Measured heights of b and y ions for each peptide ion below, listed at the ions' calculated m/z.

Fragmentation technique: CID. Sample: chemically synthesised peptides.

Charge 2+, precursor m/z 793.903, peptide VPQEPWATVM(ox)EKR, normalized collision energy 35
    Mz 303.214 | intensity 11 | annotation y2
    Mz 325.187 | intensity 2 | annotation b3
    Mz 390.208 | intensity 1 | annotation y6++
    Mz 432.257 | intensity 4 | annotation y3
    Mz 454.230 | intensity 29 | annotation b4
    Mz 551.282 | intensity 2 | annotation b5
    Mz 567.292 | intensity 17 | annotation y9++
    Mz 579.292 | intensity 7 | annotation y4
    Mz 631.814 | intensity 6 | annotation y10++
    Mz 678.360 | intensity 11 | annotation y5
    Mz 695.843 | intensity 11 | annotation y11++
    Mz 737.362 | intensity 8 | annotation b6
    Mz 744.369 | intensity 99 | annotation y12++
    Mz 779.408 | intensity 21 | annotation y6
    Mz 808.399 | intensity 4 | annotation b7
    Mz 850.445 | intensity 10 | annotation y7
    Mz 909.446 | intensity 3 | annotation b8
    Mz 1008.515 | intensity 3 | annotation b9
    Mz 1036.524 | intensity 4 | annotation y8
    Mz 1133.577 | intensity 100 | annotation y9
    Mz 1155.550 | intensity 3 | annotation b10
    Mz 1262.620 | intensity 11 | annotation y10
    Mz 1284.593 | intensity 8 | annotation b11
    Mz 1390.678 | intensity 6 | annotation y11
    Mz 1412.688 | intensity 9 | annotation b12
    Mz 1487.731 | intensity 1 | annotation y12

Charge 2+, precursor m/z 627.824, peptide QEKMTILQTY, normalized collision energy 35
    Mz 182.081 | intensity 12 | annotation y1
    Mz 258.108 | intensity 6 | annotation b2
    Mz 283.129 | intensity 100 | annotation y2
    Mz 366.191 | intensity 1 | annotation b6++
    Mz 386.203 | intensity 3 | annotation b3
    Mz 411.187 | intensity 48 | annotation y3
    Mz 422.733 | intensity 3 | annotation b7++
    Mz 486.763 | intensity 22 | annotation b8++
    Mz 499.273 | intensity 7 | annotation y8++
    Mz 517.244 | intensity 5 | annotation b4
    Mz 524.271 | intensity 77 | annotation y4
    Mz 537.287 | intensity 71 | annotation b9++
    Mz 563.794 | intensity 2 | annotation y9++
    Mz 637.356 | intensity 8 | annotation y5
    Mz 731.376 | intensity 65 | annotation b6
    Mz 738.403 | intensity 10 | annotation y6
    Mz 844.460 | intensity 56 | annotation b7
    Mz 869.444 | intensity 7 | annotation y7
    Mz 972.518 | intensity 92 | annotation b8
    Mz 997.539 | intensity 15 | annotation y8
    Mz 1073.566 | intensity 6 | annotation b9
    Mz 1126.581 | intensity 1 | annotation y9

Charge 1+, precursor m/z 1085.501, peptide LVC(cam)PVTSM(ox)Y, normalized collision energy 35
    Mz 329.117 | intensity 3 | annotation y2
    Mz 373.190 | intensity 5 | annotation b3
    Mz 416.149 | intensity 2 | annotation y3
    Mz 470.243 | intensity 2 | annotation b4
    Mz 517.196 | intensity 9 | annotation y4
    Mz 569.312 | intensity 17 | annotation b5
    Mz 616.265 | intensity 2 | annotation y5
    Mz 670.359 | intensity 12 | annotation b6
    Mz 713.317 | intensity 100 | annotation y6
    Mz 757.391 | intensity 10 | annotation b7
    Mz 873.348 | intensity 84 | annotation y7
    Mz 904.427 | intensity 23 | annotation b8
    Mz 972.417 | intensity 1 | annotation y8

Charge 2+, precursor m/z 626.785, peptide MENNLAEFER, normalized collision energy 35
    Mz 175.119 | intensity 1 | annotation y1
    Mz 261.090 | intensity 11 | annotation b2
    Mz 304.162 | intensity 7 | annotation y2
    Mz 326.158 | intensity 1 | annotation y5++
    Mz 375.133 | intensity 4 | annotation b3
    Mz 451.230 | intensity 27 | annotation y3
    Mz 489.176 | intensity 8 | annotation b4
    Mz 496.743 | intensity 5 | annotation y8++
    Mz 561.265 | intensity 4 | annotation y9++
    Mz 580.273 | intensity 40 | annotation y4
    Mz 602.260 | intensity 35 | annotation b5
    Mz 651.310 | intensity 100 | annotation y5
    Mz 673.297 | intensity 8 | annotation b6
    Mz 764.394 | intensity 18 | annotation y6
    Mz 802.340 | intensity 6 | annotation b7
    Mz 878.437 | intensity 11 | annotation y7
    Mz 949.408 | intensity 3 | annotation b8
    Mz 992.480 | intensity 41 | annotation y8
    Mz 1078.451 | intensity 4 | annotation b9
    Mz 1121.522 | intensity 5 | annotation y9

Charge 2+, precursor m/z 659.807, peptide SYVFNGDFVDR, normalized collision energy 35
    Mz 251.103 | intensity 28 | annotation b2
    Mz 290.146 | intensity 10 | annotation y2
    Mz 326.158 | intensity 1 | annotation y5++
    Mz 350.171 | intensity 31 | annotation b3
    Mz 389.214 | intensity 9 | annotation y3
    Mz 411.691 | intensity 1 | annotation y7++
    Mz 485.225 | intensity 7 | annotation y8++
    Mz 497.239 | intensity 10 | annotation b4
    Mz 534.759 | intensity 44 | annotation y9++
    Mz 536.283 | intensity 15 | annotation y4
    Mz 611.282 | intensity 11 | annotation b5
    Mz 616.291 | intensity 3 | annotation y10++
    Mz 651.310 | intensity 26 | annotation y5
    Mz 668.304 | intensity 1 | annotation b6
    Mz 708.331 | intensity 43 | annotation y6
    Mz 783.331 | intensity 5 | annotation b7
    Mz 822.374 | intensity 58 | annotation y7
    Mz 930.399 | intensity 3 | annotation b8
    Mz 969.442 | intensity 100 | annotation y8
    Mz 1029.468 | intensity 5 | annotation b9
    Mz 1068.511 | intensity 38 | annotation y9
    Mz 1144.495 | intensity 4 | annotation b10

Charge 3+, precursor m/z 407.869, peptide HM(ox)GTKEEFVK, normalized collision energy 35
    Mz 143.054 | intensity 1 | annotation b2++
    Mz 147.113 | intensity 52 | annotation y1
    Mz 197.128 | intensity 1 | annotation y3++
    Mz 222.089 | intensity 4 | annotation b4++
    Mz 246.181 | intensity 18 | annotation y2
    Mz 285.102 | intensity 24 | annotation b2
    Mz 286.136 | intensity 5 | annotation b5++
    Mz 326.171 | intensity 6 | annotation y5++
    Mz 342.123 | intensity 32 | annotation b3
    Mz 350.658 | intensity 30 | annotation b6++
    Mz 390.219 | intensity 17 | annotation y6++
    Mz 393.250 | intensity 51 | annotation y3
    Mz 415.179 | intensity 14 | annotation b7++
    Mz 440.742 | intensity 2 | annotation y7++
    Mz 443.171 | intensity 33 | annotation b4
    Mz 469.253 | intensity 42 | annotation y8++
    Mz 488.713 | intensity 34 | annotation b8++
    Mz 522.292 | intensity 45 | annotation y4
    Mz 538.247 | intensity 58 | annotation b9++
    Mz 542.771 | intensity 100 | annotation y9++
    Mz 571.266 | intensity 27 | annotation b5
    Mz 651.335 | intensity 67 | annotation y5
    Mz 700.308 | intensity 6 | annotation b6
    Mz 779.430 | intensity 4 | annotation y6
    Mz 829.351 | intensity 7 | annotation b7
    Mz 880.477 | intensity 1 | annotation y7
    Mz 937.499 | intensity 1 | annotation y8
    Mz 976.419 | intensity 2 | annotation b8

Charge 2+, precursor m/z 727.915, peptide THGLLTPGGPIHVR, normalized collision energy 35
    Mz 239.114 | intensity 9 | annotation b2
    Mz 274.187 | intensity 1 | annotation y2
    Mz 296.135 | intensity 7 | annotation b3
    Mz 368.217 | intensity 1 | annotation y7++
    Mz 389.216 | intensity 1 | annotation b8++
    Mz 409.219 | intensity 11 | annotation b4
    Mz 411.246 | intensity 3 | annotation y3
    Mz 416.743 | intensity 1 | annotation y8++
    Mz 466.253 | intensity 1 | annotation b10++
    Mz 467.267 | intensity 1 | annotation y9++
    Mz 522.303 | intensity 19 | annotation b5
    Mz 524.330 | intensity 1 | annotation y4
    Mz 580.351 | intensity 1 | annotation y11++
    Mz 591.325 | intensity 1 | annotation b12++
    Mz 608.862 | intensity 8 | annotation y12++
    Mz 621.383 | intensity 3 | annotation y5
    Mz 623.351 | intensity 32 | annotation b6
    Mz 640.859 | intensity 1 | annotation b13++
    Mz 677.391 | intensity 7 | annotation y13++
    Mz 678.405 | intensity 3 | annotation y6
    Mz 720.404 | intensity 1 | annotation b7
    Mz 735.426 | intensity 4 | annotation y7
    Mz 777.425 | intensity 2 | annotation b8
    Mz 832.479 | intensity 100 | annotation y8
    Mz 834.447 | intensity 3 | annotation b9
    Mz 931.500 | intensity 1 | annotation b10
    Mz 933.526 | intensity 49 | annotation y9
    Mz 1044.584 | intensity 3 | annotation b11
    Mz 1046.611 | intensity 25 | annotation y10
    Mz 1159.695 | intensity 5 | annotation y11
    Mz 1181.643 | intensity 2 | annotation b12
    Mz 1216.716 | intensity 27 | annotation y12
    Mz 1280.711 | intensity 3 | annotation b13
    Mz 1353.775 | intensity 1 | annotation y13

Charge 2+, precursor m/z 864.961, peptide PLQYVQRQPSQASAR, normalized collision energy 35
    Mz 246.156 | intensity 1 | annotation y2
    Mz 333.188 | intensity 7 | annotation y3
    Mz 339.203 | intensity 34 | annotation b3
    Mz 404.225 | intensity 10 | annotation y4
    Mz 443.251 | intensity 1 | annotation b7++
    Mz 502.266 | intensity 25 | annotation b4
    Mz 507.280 | intensity 4 | annotation b8++
    Mz 532.284 | intensity 8 | annotation y5
    Mz 564.797 | intensity 5 | annotation y10++
    Mz 599.322 | intensity 3 | annotation b10++
    Mz 601.334 | intensity 17 | annotation b5
    Mz 614.331 | intensity 8 | annotation y11++
    Mz 619.316 | intensity 9 | annotation y6
    Mz 663.352 | intensity 7 | annotation b11++
    Mz 695.863 | intensity 13 | annotation y12++
    Mz 716.369 | intensity 100 | annotation y7
    Mz 729.393 | intensity 9 | annotation b6
    Mz 742.386 | intensity 13 | annotation b13++
    Mz 759.892 | intensity 9 | annotation y13++
    Mz 816.434 | intensity 9 | annotation y14++
    Mz 844.427 | intensity 74 | annotation y8
    Mz 885.494 | intensity 37 | annotation b7
    Mz 1000.528 | intensity 4 | annotation y9
    Mz 1013.553 | intensity 53 | annotation b8
    Mz 1110.605 | intensity 3 | annotation b9
    Mz 1128.587 | intensity 4 | annotation y10
    Mz 1197.637 | intensity 5 | annotation b10
    Mz 1227.655 | intensity 1 | annotation y11
    Mz 1325.696 | intensity 10 | annotation b11
    Mz 1390.719 | intensity 1 | annotation y12
    Mz 1396.733 | intensity 9 | annotation b12
    Mz 1483.765 | intensity 5 | annotation b13
    Mz 1518.777 | intensity 1 | annotation y13
    Mz 1554.802 | intensity 21 | annotation b14

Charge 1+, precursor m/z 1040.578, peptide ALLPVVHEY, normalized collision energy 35
    Mz 298.213 | intensity 1 | annotation b3
    Mz 311.124 | intensity 1 | annotation y2
    Mz 395.265 | intensity 1 | annotation b4
    Mz 448.183 | intensity 40 | annotation y3
    Mz 494.334 | intensity 3 | annotation b5
    Mz 547.251 | intensity 18 | annotation y4
    Mz 593.402 | intensity 11 | annotation b6
    Mz 646.320 | intensity 2 | annotation y5
    Mz 730.461 | intensity 46 | annotation b7
    Mz 743.372 | intensity 100 | annotation y6
    Mz 856.456 | intensity 18 | annotation y7
    Mz 859.504 | intensity 93 | annotation b8
    Mz 969.540 | intensity 1 | annotation y8

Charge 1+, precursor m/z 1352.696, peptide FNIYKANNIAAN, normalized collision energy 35
    Mz 502.262 | intensity 1 | annotation y5
    Mz 538.266 | intensity 7 | annotation b4
    Mz 616.305 | intensity 1 | annotation y6
    Mz 666.361 | intensity 10 | annotation b5
    Mz 687.342 | intensity 6 | annotation y7
    Mz 737.398 | intensity 23 | annotation b6
    Mz 815.437 | intensity 12 | annotation y8
    Mz 851.441 | intensity 14 | annotation b7
    Mz 965.484 | intensity 17 | annotation b8
    Mz 978.500 | intensity 10 | annotation y9
    Mz 1078.568 | intensity 60 | annotation b9
    Mz 1091.584 | intensity 5 | annotation y10
    Mz 1149.605 | intensity 38 | annotation b10
    Mz 1205.627 | intensity 3 | annotation y11
    Mz 1220.642 | intensity 100 | annotation b11

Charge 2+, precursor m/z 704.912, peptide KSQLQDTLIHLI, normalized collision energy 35
    Mz 216.134 | intensity 1 | annotation b2
    Mz 245.186 | intensity 4 | annotation y2
    Mz 344.193 | intensity 1 | annotation b3
    Mz 355.234 | intensity 1 | annotation y6++
    Mz 382.245 | intensity 19 | annotation y3
    Mz 401.209 | intensity 3 | annotation b7++
    Mz 457.277 | intensity 4 | annotation b4
    Mz 495.329 | intensity 4 | annotation y4
    Mz 514.293 | intensity 2 | annotation b9++
    Mz 533.319 | intensity 2 | annotation y9++
    Mz 582.822 | intensity 100 | annotation b10++
    Mz 585.336 | intensity 6 | annotation b5
    Mz 597.348 | intensity 2 | annotation y10++
    Mz 608.413 | intensity 8 | annotation y5
    Mz 639.364 | intensity 86 | annotation b11++
    Mz 640.864 | intensity 9 | annotation y11++
    Mz 700.362 | intensity 1 | annotation b6
    Mz 709.461 | intensity 3 | annotation y6
    Mz 801.410 | intensity 4 | annotation b7
    Mz 824.488 | intensity 9 | annotation y7
    Mz 914.494 | intensity 11 | annotation b8
    Mz 952.546 | intensity 5 | annotation y8
    Mz 1027.578 | intensity 54 | annotation b9
    Mz 1065.630 | intensity 5 | annotation y9
    Mz 1164.637 | intensity 7 | annotation b10
    Mz 1193.689 | intensity 2 | annotation y10
    Mz 1277.721 | intensity 1 | annotation b11
    Mz 1280.721 | intensity 10 | annotation y11

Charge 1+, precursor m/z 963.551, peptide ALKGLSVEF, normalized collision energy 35
    Mz 295.129 | intensity 1 | annotation y2
    Mz 313.223 | intensity 1 | annotation b3
    Mz 370.245 | intensity 4 | annotation b4
    Mz 394.197 | intensity 2 | annotation y3
    Mz 481.229 | intensity 4 | annotation y4
    Mz 483.329 | intensity 38 | annotation b5
    Mz 570.361 | intensity 22 | annotation b6
    Mz 594.313 | intensity 5 | annotation y5
    Mz 651.335 | intensity 31 | annotation y6
    Mz 669.429 | intensity 94 | annotation b7
    Mz 779.430 | intensity 47 | annotation y7
    Mz 798.472 | intensity 100 | annotation b8
    Mz 892.514 | intensity 2 | annotation y8

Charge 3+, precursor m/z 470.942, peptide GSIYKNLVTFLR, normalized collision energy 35
    Mz 145.061 | intensity 1 | annotation b2
    Mz 175.119 | intensity 1 | annotation y1
    Mz 218.139 | intensity 1 | annotation y3++
    Mz 258.145 | intensity 1 | annotation b3
    Mz 268.663 | intensity 12 | annotation y4++
    Mz 288.203 | intensity 4 | annotation y2
    Mz 318.197 | intensity 3 | annotation y5++
    Mz 374.739 | intensity 4 | annotation y6++
    Mz 388.719 | intensity 11 | annotation b7++
    Mz 421.208 | intensity 3 | annotation b4
    Mz 431.761 | intensity 1 | annotation y7++
    Mz 435.271 | intensity 9 | annotation y3
    Mz 438.253 | intensity 68 | annotation b8++
    Mz 488.777 | intensity 6 | annotation b9++
    Mz 495.808 | intensity 2 | annotation y8++
    Mz 536.319 | intensity 100 | annotation y4
    Mz 549.303 | intensity 2 | annotation b5
    Mz 562.311 | intensity 1 | annotation b10++
    Mz 577.340 | intensity 9 | annotation y9++
    Mz 618.853 | intensity 1 | annotation b11++
    Mz 633.882 | intensity 8 | annotation y10++
    Mz 635.388 | intensity 6 | annotation y5
    Mz 663.346 | intensity 1 | annotation b6
    Mz 677.398 | intensity 1 | annotation y11++
    Mz 748.472 | intensity 1 | annotation y6
    Mz 776.430 | intensity 14 | annotation b7
    Mz 875.499 | intensity 5 | annotation b8
    Mz 976.546 | intensity 1 | annotation b9
    Mz 1123.615 | intensity 1 | annotation b10
    Mz 1153.673 | intensity 1 | annotation y9

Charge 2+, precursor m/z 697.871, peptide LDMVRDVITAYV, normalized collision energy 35
    Mz 229.118 | intensity 1 | annotation b2
    Mz 281.150 | intensity 18 | annotation y2
    Mz 352.187 | intensity 2 | annotation y3
    Mz 360.159 | intensity 8 | annotation b3
    Mz 415.215 | intensity 1 | annotation b7++
    Mz 453.234 | intensity 10 | annotation y4
    Mz 459.227 | intensity 1 | annotation b4
    Mz 518.295 | intensity 2 | annotation y9++
    Mz 522.281 | intensity 3 | annotation b9++
    Mz 557.800 | intensity 22 | annotation b10++
    Mz 566.318 | intensity 15 | annotation y5
    Mz 583.816 | intensity 31 | annotation y10++
    Mz 615.328 | intensity 3 | annotation b5
    Mz 639.332 | intensity 100 | annotation b11++
    Mz 641.329 | intensity 7 | annotation y11++
    Mz 730.355 | intensity 1 | annotation b6
    Mz 780.414 | intensity 2 | annotation y7
    Mz 829.424 | intensity 6 | annotation b7
    Mz 936.515 | intensity 2 | annotation y8
    Mz 942.508 | intensity 33 | annotation b8
    Mz 1035.583 | intensity 3 | annotation y9
    Mz 1043.555 | intensity 12 | annotation b9
    Mz 1114.593 | intensity 43 | annotation b10
    Mz 1166.624 | intensity 5 | annotation y10
    Mz 1277.656 | intensity 2 | annotation b11
    Mz 1281.651 | intensity 1 | annotation y11